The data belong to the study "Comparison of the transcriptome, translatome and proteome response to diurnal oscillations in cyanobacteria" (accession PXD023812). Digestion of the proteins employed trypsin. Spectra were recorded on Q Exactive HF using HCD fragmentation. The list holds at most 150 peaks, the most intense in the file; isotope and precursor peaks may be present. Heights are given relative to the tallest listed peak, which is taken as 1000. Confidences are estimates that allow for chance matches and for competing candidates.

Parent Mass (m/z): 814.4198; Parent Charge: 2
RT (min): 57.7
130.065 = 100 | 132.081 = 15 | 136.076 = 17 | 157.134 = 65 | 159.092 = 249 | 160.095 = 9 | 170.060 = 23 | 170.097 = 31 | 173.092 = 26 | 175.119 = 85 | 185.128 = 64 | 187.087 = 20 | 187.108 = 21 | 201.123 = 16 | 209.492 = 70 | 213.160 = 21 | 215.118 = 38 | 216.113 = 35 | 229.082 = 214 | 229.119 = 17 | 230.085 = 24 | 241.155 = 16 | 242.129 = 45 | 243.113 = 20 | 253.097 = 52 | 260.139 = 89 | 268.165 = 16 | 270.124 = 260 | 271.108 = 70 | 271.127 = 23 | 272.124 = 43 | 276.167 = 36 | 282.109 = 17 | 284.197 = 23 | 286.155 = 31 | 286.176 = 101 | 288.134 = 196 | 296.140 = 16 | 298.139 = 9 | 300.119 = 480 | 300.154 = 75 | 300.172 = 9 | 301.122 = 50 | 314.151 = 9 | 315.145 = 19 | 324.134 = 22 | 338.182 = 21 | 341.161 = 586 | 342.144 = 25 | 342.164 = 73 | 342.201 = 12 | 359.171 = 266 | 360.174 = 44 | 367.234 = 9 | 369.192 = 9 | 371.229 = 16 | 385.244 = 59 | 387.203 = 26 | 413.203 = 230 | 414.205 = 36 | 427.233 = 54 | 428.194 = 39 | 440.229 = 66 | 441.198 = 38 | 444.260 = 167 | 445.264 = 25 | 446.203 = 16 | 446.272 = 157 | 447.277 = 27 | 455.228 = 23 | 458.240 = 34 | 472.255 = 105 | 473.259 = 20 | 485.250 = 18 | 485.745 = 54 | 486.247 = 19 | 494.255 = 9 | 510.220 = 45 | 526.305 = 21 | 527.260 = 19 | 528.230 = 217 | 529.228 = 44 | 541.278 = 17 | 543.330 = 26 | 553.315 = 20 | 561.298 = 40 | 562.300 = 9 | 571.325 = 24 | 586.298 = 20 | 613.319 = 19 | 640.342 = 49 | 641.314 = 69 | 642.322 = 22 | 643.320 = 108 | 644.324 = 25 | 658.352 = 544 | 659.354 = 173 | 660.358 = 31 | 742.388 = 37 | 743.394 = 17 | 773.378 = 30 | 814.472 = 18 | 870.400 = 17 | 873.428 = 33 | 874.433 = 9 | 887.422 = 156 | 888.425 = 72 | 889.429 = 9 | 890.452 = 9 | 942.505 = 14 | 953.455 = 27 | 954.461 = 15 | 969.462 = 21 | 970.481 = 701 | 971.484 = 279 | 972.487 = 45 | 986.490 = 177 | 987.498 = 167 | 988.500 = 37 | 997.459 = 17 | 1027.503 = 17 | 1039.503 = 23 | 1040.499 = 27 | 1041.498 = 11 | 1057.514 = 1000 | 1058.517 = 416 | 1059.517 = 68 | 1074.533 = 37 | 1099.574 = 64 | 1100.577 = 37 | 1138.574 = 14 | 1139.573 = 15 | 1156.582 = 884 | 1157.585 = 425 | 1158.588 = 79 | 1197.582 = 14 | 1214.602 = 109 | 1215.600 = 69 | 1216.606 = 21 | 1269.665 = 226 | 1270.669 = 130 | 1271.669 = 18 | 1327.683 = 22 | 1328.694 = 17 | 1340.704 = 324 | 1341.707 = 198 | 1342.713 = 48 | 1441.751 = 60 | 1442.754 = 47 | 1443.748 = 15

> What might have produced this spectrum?
WTAIVSPMVGTFYR
Probability: 0.99

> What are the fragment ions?
y(1) = 175.119; y(2) = 338.182; y(3) = 485.250; y(4) = 586.298; y(5) = 643.320; y(6) = 742.388; y(7) = 873.428; y(8) = 970.481; y(8)^2 = 485.745; y(9) = 1057.514; y(10) = 1156.582; y(11) = 1269.665; y(12) = 1340.704; y(13) = 1441.751; b(2) = 288.134; b(3) = 359.171; b(4) = 472.255; b(5) = 571.325; b(6) = 658.352; y(8)-NH3 = 953.455; y(9)-H2O = 1039.503; y(10)-H2O = 1138.574; b(2)-H2O = 270.124; b(3)-H2O = 341.161; b(5)-H2O = 553.315; b(6)-H2O = 640.342; a(2) = 260.139; a(4) = 444.260; a(5) = 543.330; internal-AI-CO = 157.134; internal-TA = 173.092; internal-AI = 185.128; internal-VS = 187.108; internal-IV = 213.160; internal-TAI-H2O = 268.165; internal-AIV = 284.197; internal-TAI = 286.176; internal-AIVS = 371.229; internal-TAIV = 385.244; Imm-Y = 136.076; Imm-W = 159.092; Imm-W iso1 = 160.095; b(2)-H2O iso1 = 271.127; b(3)-H2O iso1 = 342.164; b(3) iso1 = 360.174; a(4) iso1 = 445.264; b(4) iso1 = 473.259; y(8)^2 iso1 = 486.247; y(5) iso1 = 644.324; b(6) iso1 = 659.354; b(6) iso2 = 660.358; y(6) iso1 = 743.394; y(7) iso1 = 874.433; y(8)-NH3 iso1 = 954.461; y(8) iso1 = 971.484; y(8) iso2 = 972.487; y(9)-H2O iso1 = 1040.499; y(9)-H2O iso2 = 1041.498; y(9) iso1 = 1058.517; y(9) iso2 = 1059.517; y(10)-H2O iso1 = 1139.573; y(10) iso1 = 1157.585; y(10) iso2 = 1158.588; y(11) iso1 = 1270.669; y(11) iso2 = 1271.669; y(12) iso1 = 1341.707; y(12) iso2 = 1342.713; y(13) iso1 = 1442.754; y(13) iso2 = 1443.748

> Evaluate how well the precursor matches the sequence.
The calculated m/z comes out at 814.4187, for an error of +1.4 ppm.

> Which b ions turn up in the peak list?
b2, b3, b4, b5 and b6.

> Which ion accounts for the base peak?
The peak at m/z 1057.514 is the ion y(9), which here means the last 9 residues (SPMVGTFYR), charge 1+.